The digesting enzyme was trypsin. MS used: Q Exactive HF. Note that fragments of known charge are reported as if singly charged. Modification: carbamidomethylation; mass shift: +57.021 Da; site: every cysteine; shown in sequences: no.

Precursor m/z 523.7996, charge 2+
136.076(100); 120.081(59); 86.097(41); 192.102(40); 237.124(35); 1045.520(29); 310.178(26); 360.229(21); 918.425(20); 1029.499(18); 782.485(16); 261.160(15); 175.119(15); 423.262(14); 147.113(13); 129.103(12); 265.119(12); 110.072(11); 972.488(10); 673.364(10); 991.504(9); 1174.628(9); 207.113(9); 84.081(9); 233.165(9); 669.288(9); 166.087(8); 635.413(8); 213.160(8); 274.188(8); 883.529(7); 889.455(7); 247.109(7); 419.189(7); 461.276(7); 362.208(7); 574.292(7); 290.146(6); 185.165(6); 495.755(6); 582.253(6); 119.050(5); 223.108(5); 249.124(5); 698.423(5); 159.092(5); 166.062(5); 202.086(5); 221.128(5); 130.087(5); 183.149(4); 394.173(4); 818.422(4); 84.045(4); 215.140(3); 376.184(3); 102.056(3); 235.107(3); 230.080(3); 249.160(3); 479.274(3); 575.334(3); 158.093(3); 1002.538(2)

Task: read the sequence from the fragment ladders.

Charge 2+ and m/z 523.7996 put the neutral mass of the precursor at 1045.585 Da.

y series, C-terminal end first, starting from the mass of water plus a proton (19.018):
y1 147.113: +128.095 = K
y2 310.178: +163.065 = Y
y3 423.262: +113.084 = L/I
y5 635.413: +212.151 = possibly L/I + V (order not shown)
y6 782.485: +147.072 = F
y7 883.529: +101.044 = T
Spacing between the final y ion and MH+: 163.06 = Y

Partial sequence: YTF[gap 212.151]LYK. L is written for L/I.

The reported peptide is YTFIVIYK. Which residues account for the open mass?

IV weighs 212.152, for the gap of 212.151.
Whole peptide: calculated 1045.585 Da, measured 1045.585.

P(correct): 99%
Peak assignments: 84.08: K-NH3 immonium, 86.10: L/I immonium, 120.08: F immonium, 129.10: y1-H2O, 130.09: y1-NH3, 136.08: Y immonium, 147.11: y1, 185.17: IV-CO internal, 213.16: IV internal, 221.13: TF-CO internal, 233.17: FI-CO internal, 237.12: a2, 247.11: b2-H2O, 249.12: TF internal, 261.16: FI internal, 265.12: b2, 310.18: y2, 360.23: FIV internal, 362.21: TFI internal, 394.17: b3-H2O, 423.26: y3, 461.28: TFIV internal, 635.41: y5, 782.49: y6, 883.53: y7